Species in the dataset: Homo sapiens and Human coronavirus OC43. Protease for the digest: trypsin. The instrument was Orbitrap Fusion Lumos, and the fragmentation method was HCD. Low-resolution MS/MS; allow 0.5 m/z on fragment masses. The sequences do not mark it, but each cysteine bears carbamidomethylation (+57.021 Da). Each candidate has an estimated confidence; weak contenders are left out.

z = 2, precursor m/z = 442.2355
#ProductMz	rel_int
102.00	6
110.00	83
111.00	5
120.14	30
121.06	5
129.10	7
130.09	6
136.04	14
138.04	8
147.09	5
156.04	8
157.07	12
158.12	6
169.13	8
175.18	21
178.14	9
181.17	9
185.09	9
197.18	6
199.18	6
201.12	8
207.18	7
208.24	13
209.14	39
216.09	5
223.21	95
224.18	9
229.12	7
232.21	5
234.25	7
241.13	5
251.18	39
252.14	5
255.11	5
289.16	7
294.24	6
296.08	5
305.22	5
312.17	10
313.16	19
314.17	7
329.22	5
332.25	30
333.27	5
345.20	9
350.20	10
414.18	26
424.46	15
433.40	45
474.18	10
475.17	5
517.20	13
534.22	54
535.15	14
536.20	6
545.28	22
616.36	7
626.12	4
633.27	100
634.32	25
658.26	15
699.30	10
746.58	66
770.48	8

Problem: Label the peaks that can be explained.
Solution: 175.18 y1 | 534.22 y4 | 633.27 y5 | 746.58 y6 | 251.18 b2 | 350.20 b3 | 157.07 y1-H2O | 289.16 y2-NH3 | 517.20 y4-NH3 | 616.36 y5-NH3 | 332.25 b3-H2O | 223.21 a2 | 433.40 parent-H2O^2+ | 535.15 y4 isotope | 634.32 y5 isotope

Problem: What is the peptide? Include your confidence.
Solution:
1) HIVPMMR (secure, 99%)